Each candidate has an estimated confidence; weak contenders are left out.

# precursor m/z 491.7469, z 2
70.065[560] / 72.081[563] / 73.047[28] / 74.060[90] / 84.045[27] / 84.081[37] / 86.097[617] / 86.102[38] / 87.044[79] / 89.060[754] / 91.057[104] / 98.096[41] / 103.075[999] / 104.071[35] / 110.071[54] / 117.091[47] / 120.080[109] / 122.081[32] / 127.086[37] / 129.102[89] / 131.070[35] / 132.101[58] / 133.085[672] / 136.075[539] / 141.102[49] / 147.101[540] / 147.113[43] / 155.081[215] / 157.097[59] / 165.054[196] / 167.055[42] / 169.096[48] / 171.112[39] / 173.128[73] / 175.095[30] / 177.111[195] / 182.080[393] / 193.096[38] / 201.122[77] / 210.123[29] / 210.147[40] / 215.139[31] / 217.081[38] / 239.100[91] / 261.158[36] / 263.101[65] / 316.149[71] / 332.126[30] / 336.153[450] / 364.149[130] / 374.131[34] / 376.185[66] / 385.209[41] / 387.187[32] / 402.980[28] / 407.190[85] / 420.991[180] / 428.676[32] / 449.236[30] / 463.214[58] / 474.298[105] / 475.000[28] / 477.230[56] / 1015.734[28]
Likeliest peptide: VTDFIAPGY
Chance of being right: 99%
Molecular formula: C47H67N9O14 | Monoisotopic mass: 981.4807 Da | Cleavages seen: 7 of 8 | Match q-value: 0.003 | Measured neutral mass: 981.479 Da
Ion assignments:
y1 182.080
y2 239.100
y3 336.153
y4 407.190
b2 201.122
b3 316.149
b4 463.214
a2 173.128
int. TDF 364.149
int. DFI 376.185
int. TDFI 477.230
imm. P 70.065
imm. V 72.081
imm. T 74.060
imm. L/I 86.097
imm. F 120.080
imm. Y 136.075

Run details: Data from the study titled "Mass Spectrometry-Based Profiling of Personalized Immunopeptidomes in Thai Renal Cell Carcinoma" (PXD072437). This one is from Homo sapiens. Immunopeptidomes of renal cell carcinoma tumours from 13 patients were profiled to find tumour-specific HLA class I ligands and neoantigens. Patient exome sequencing gave personalised protein databases. Peptides were identified by database search and de novo sequencing, and each tumour's peptides were fractionated and run as a fraction series. Sample details: material: kidney tumour tissue; clinical group: renal cell carcinoma; extract: HLA class I immunopeptides (W6/32 immunoprecipitation); fraction: 3. These are peptides measured without any protease digest. Instrument used: Q Exactive HF.